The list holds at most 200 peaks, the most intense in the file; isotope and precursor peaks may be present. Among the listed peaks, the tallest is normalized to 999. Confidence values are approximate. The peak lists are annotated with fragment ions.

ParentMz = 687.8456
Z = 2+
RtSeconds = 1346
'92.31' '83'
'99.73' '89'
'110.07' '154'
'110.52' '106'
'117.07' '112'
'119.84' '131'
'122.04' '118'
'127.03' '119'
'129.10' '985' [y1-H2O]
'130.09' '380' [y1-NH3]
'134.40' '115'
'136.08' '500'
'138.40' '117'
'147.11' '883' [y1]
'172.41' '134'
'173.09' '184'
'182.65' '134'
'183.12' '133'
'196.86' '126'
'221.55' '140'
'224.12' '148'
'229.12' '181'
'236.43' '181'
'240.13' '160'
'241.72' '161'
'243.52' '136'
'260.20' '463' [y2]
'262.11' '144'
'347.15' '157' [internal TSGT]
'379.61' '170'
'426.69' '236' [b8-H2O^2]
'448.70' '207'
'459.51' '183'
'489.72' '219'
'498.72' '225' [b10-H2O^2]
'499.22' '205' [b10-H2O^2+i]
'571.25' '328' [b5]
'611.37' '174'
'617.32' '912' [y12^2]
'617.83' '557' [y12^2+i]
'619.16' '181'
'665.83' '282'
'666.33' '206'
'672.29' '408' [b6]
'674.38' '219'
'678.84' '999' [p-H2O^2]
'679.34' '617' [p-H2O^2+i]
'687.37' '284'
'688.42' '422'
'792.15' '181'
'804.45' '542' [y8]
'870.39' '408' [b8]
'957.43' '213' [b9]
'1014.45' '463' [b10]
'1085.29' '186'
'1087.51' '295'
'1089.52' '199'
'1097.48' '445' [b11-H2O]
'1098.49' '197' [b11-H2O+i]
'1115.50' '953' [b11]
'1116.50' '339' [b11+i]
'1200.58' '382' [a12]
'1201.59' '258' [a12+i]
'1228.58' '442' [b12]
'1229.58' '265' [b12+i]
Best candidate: (+26.02)-DGRTDTPTSGTIK [likely]

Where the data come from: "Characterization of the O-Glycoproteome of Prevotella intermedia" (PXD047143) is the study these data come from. The sample material stems from Prevotella intermedia ATCC 25611 = DSM 20706. Experimental condition: strain: ATCC 25611. Proteins were cut into peptides with trypsin. The mass spectrometer used for acquisition was Orbitrap Fusion Lumos.